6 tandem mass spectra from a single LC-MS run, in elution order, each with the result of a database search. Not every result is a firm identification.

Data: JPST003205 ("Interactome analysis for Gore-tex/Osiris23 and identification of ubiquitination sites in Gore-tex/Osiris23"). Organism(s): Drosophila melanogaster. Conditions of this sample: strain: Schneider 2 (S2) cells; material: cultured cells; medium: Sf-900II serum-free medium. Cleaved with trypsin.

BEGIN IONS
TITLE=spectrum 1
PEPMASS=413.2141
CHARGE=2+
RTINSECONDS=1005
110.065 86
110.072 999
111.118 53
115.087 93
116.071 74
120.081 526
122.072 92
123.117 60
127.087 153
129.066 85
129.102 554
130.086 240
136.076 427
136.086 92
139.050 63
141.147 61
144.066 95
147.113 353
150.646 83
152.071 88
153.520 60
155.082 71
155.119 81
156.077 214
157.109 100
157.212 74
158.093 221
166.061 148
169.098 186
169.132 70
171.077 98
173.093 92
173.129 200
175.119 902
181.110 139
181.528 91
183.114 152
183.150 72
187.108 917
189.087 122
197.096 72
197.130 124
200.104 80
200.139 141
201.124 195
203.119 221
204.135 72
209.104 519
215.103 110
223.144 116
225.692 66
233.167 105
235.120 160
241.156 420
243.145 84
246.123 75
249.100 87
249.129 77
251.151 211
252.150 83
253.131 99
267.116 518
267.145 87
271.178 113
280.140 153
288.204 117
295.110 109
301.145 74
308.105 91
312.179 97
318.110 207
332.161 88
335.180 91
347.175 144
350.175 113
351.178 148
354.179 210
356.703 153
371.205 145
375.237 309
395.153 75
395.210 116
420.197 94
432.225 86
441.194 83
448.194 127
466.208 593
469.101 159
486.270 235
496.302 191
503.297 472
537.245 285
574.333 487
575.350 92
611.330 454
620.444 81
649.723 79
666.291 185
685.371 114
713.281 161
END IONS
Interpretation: DVDALHR (prob. 0.80)
Fragment matches: H immonium = 110.072 | y1-H2O = 157.109 | y1-NH3 = 158.093 | y1 = 175.119 | a2 = 187.108 | b2 = 215.103 | y2 = 312.179 | y4 = 496.302 | y5 = 611.330

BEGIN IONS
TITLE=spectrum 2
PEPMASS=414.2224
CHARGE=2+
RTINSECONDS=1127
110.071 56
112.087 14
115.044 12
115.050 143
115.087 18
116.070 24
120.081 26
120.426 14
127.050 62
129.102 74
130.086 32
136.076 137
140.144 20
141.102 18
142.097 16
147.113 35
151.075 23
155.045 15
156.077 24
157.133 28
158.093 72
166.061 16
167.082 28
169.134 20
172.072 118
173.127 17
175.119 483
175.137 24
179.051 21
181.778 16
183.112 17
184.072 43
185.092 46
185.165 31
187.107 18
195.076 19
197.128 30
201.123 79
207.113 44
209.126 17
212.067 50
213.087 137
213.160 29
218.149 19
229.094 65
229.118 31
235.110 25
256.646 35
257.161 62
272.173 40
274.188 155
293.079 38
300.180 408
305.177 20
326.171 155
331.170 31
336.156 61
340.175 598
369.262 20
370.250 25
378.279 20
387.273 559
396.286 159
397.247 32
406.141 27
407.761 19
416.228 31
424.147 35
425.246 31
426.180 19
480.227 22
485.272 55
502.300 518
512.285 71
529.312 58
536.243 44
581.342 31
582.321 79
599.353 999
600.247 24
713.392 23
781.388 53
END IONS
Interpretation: GGNPDLVR (prob. 0.99)
PTMs: none
Mass error: +0.6 ppm
Intensity explained: 65%
Fragment matches: R-NH3 immonium = 112.087 | b2 = 115.050 | y1-NH3 = 158.093 | internal-GN = 172.072 | y1 = 175.119 | internal-PD-CO = 185.092 | internal-LV-CO = 185.165 | internal-DL-CO = 201.123 | b3-NH3 = 212.067 | internal-PD = 213.087 | internal-LV = 213.160 | b3 = 229.094 | internal-DL = 229.118 | y2-NH3 = 257.161 | y2 = 274.188 | y5(2+) = 300.180 | internal-PDL = 326.171 | y3-H2O = 369.262 | y3-NH3 = 370.250 | y3 = 387.273 | b5-NH3 = 424.147 | y4-NH3 = 485.272 | y4 = 502.300 | b6-H2O = 536.243 | y5-H2O = 581.342 | y5-NH3 = 582.321 | y5 = 599.353 | y6 = 713.392

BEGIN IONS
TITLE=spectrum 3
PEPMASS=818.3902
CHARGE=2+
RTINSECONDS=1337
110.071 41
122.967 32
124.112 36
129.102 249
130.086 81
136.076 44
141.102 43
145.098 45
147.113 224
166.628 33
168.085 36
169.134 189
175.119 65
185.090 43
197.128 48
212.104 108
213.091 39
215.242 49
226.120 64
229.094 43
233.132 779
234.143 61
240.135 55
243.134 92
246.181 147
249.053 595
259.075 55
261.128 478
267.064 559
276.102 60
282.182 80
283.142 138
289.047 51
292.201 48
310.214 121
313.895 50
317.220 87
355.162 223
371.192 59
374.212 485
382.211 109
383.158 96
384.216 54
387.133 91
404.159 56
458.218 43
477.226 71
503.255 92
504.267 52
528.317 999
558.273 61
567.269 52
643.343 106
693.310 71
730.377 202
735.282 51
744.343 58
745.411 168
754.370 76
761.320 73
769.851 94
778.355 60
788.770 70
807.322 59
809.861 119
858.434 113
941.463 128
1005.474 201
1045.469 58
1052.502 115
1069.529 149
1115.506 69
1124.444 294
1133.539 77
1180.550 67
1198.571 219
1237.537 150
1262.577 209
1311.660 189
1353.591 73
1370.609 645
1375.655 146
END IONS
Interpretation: M[+15.9949]ILEQM[+15.9949]QSDPNAVK (prob. 0.99)
PTMs: oxidation on M1 and oxidation on M6
Mass error: +0.9 ppm
Intensity explained: 53%
Fragment matches: y1-H2O = 129.102 | y1-NH3 = 130.086 | y1 = 147.113 | b2-CH4SO = 197.128 | internal-PN = 212.104 | a2 = 233.132 | internal-LE = 243.134 | y2 = 246.181 | b2 = 261.128 | internal-QM[+15.9949] = 276.102 | internal-PNA = 283.142 | b3-CH4SO = 310.214 | y3 = 317.220 | internal-LEQ = 371.192 | b3 = 374.212 | internal-PNAV = 382.211 | internal-QM[+15.9949]Q = 404.159 | b4 = 503.255 | y5 = 528.317 | y10(2+) = 567.269 | y6 = 643.343 | y7 = 730.377 | b6-NH3 = 761.320 | b6 = 778.355 | y8 = 858.434 | y9 = 1005.474 | y10-CH4SO = 1069.529 | y10 = 1133.539 | y11-CH4SO = 1198.571 | y11 = 1262.577 | y12-CH4SO = 1311.660 | y12 = 1375.655

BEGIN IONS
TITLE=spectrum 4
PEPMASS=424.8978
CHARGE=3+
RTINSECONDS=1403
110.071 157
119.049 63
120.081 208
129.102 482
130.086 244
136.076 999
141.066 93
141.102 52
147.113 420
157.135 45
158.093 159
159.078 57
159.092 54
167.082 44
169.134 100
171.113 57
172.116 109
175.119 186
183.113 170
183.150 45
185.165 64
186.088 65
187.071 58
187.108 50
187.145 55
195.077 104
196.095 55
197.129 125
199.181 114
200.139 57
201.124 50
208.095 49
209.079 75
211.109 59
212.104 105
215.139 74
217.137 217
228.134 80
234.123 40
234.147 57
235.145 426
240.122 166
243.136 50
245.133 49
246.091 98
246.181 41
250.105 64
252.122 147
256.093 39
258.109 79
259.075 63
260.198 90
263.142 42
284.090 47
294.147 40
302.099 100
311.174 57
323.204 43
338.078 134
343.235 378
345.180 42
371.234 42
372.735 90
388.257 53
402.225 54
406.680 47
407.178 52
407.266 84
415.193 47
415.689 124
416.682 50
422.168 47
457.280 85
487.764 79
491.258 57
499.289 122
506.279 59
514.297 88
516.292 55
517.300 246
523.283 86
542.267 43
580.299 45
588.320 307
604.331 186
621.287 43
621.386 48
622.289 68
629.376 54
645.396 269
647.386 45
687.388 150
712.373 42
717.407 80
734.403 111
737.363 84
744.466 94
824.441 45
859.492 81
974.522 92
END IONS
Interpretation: LNADDVKEQIK (prob. 0.99)
PTMs: none
Mass error: -0.4 ppm
Intensity explained: 26%
Fragment matches: y1-H2O = 129.102 | y1-NH3 = 130.086 | y1 = 147.113 | a2 = 200.139 | b2-NH3 = 211.109 | b2 = 228.134 | y2 = 260.198 | internal-ADD = 302.099 | y5(2+) = 323.204 | y3-NH3 = 371.234 | y6(2+) = 372.735 | y3 = 388.257 | y8(2+) = 487.764 | y4-H2O = 499.289 | y4 = 517.300 | y9(2+) = 523.283 | y10(2+) = 580.299 | y5 = 645.396 | y6 = 744.466 | y7 = 859.492 | y8 = 974.522

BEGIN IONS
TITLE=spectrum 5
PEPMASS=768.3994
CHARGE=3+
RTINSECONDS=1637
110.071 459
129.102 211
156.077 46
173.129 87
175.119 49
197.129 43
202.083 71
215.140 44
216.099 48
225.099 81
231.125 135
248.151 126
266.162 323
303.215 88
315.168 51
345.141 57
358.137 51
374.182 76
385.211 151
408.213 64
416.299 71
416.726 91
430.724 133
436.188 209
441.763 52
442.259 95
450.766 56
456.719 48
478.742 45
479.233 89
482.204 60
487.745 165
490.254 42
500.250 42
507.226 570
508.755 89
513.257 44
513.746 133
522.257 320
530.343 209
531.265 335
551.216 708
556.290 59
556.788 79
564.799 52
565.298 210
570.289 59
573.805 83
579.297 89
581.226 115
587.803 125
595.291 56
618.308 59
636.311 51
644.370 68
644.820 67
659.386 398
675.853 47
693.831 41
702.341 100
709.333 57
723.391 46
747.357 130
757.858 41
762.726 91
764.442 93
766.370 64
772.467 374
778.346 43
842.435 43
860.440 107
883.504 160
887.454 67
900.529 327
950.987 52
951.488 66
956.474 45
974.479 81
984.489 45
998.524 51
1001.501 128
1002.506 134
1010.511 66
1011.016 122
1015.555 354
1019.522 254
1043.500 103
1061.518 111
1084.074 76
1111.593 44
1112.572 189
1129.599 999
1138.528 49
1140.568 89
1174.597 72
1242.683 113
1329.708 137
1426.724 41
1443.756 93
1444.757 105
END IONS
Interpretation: HKHSQELNSINDQLENLRK (prob. 0.99)
PTMs: none
Mass error: -0.6 ppm
Intensity explained: 71%
Fragment matches: H immonium = 110.071 | y1-H2O = 129.102 | internal-NS = 202.083 | internal-SQ = 216.099 | internal-HS = 225.099 | b2-H2O = 248.151 | b2 = 266.162 | y2 = 303.215 | internal-LNS = 315.168 | internal-SQE = 345.141 | internal-NDQ = 358.137 | b6(2+) = 374.182 | b3-H2O = 385.211 | y3 = 416.299 | b7(2+) = 430.724 | y7-H2O(2+) = 441.763 | y7-NH3(2+) = 442.259 | y7(2+) = 450.766 | b8-H2O(2+) = 478.742 | b8-NH3(2+) = 479.233 | internal-HSQE = 482.204 | b8(2+) = 487.745 | b4 = 490.254 | b9-H2O(2+) = 522.257 | y4 = 530.343 | b9(2+) = 531.265 | y9-H2O(2+) = 556.290 | y9-NH3(2+) = 556.788 | y9(2+) = 565.298 | b10-NH3(2+) = 579.297 | b10(2+) = 587.803 | b5 = 618.308 | b11-NH3(2+) = 636.311 | b11(2+) = 644.820 | y5 = 659.386 | b12-NH3(2+) = 693.831 | b12(2+) = 702.341 | b6 = 747.357 | b13-NH3(2+) = 757.858 | precursor-NH3(3+) = 762.726 | b13(2+) = 766.370 | y6 = 772.467 | b7-H2O = 842.435 | b7 = 860.440 | y7-NH3 = 883.504 | y7 = 900.529 | y16(2+) = 950.987 | y16(2+)+i = 951.488 | b8-H2O = 956.474 | b8 = 974.479 | y8-NH3 = 998.524 | y17-H2O(2+) = 1010.511 | y17-NH3(2+) = 1011.016 | y8 = 1015.555 | y17(2+) = 1019.522 | b9-H2O = 1043.500 | b9 = 1061.518 | y9-H2O = 1111.593 | y9-NH3 = 1112.572 | y9 = 1129.599 | b10 = 1174.597 | y10 = 1242.683 | y11 = 1329.708 | y12-NH3 = 1426.724 | y12 = 1443.756 | y12+i = 1444.757

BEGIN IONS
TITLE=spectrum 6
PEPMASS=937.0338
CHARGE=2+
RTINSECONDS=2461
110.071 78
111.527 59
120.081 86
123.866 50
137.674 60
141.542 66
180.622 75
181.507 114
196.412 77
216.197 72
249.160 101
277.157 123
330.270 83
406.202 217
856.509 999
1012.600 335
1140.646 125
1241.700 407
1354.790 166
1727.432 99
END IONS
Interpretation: LYELLTQGVPPNLIFR (prob. 0.90)
PTMs: none
Mass error: +1.1 ppm
Intensity explained: 75%
Fragment matches: F immonium = 120.081 | a2 = 249.160 | b2 = 277.157 | b3 = 406.202 | y7 = 856.509 | y9 = 1012.600 | y10 = 1140.646 | y11 = 1241.700 | y12 = 1354.790